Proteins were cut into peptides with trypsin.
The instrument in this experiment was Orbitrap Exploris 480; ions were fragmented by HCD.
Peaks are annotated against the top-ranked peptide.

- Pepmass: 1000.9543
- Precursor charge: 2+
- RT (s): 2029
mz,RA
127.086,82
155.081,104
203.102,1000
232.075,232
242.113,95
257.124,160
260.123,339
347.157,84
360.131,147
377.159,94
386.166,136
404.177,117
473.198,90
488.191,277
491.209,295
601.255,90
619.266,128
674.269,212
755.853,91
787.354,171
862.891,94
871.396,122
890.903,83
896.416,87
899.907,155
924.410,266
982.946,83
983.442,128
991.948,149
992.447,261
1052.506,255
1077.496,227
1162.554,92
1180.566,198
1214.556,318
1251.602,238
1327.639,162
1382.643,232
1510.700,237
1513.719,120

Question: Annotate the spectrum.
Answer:
203.102 → y2 +PS
260.123 → y3 +G
347.157 → y4 +S
404.177 → y5 +G
491.209 → y6 +S
619.266 → y7 +Q
1077.496 → y11
1214.556 → y12 +H
1327.639 → y13 +L
1513.719 → y14 +W
232.075 → b2 +AC[Carbamidomethyl]
360.131 → b3 +Q
488.191 → b4 +Q
674.269 → b5 +W
787.354 → b6 +L
924.410 → b7 +H
1052.506 → b8 +K
1180.566 → b9 +Q
1251.602 → b10 +A
1382.643 → b11 +M
1510.700 → b12 +Q
755.853 → b12 2+
871.396 → b15 2+ +SGS
899.907 → b16 2+ +G
242.113 → y3-H2O
386.166 → y5-H2O
473.198 → y6-H2O
601.255 → y7-H2O
1162.554 → b9-H2O
862.891 → b15-NH3 2+
890.903 → b16-H2O 2+
896.416 → a7
991.948 → precursor-H2O 2+
992.447 → precursor-NH3 2+
127.086 → GP-CO internal
155.081 → GP internal
257.124 → QQ internal

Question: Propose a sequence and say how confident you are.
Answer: AC[Carbamidomethyl]QQWLHKQAMQSGSGPS [0.99]

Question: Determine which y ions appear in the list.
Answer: y2, y3, y4, y5, y6, y7, y11, y12, y13 and y14.

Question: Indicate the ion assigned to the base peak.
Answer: Identity of m/z 203.102: y2 - the last 2 residues (PS), charge 1+.

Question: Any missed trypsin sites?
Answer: 1, on the C-terminal side of K8.

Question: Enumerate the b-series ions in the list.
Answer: b2, b3, b4, b5, b6, b7, b8, b9, b10, b11, b12, b15 and b16.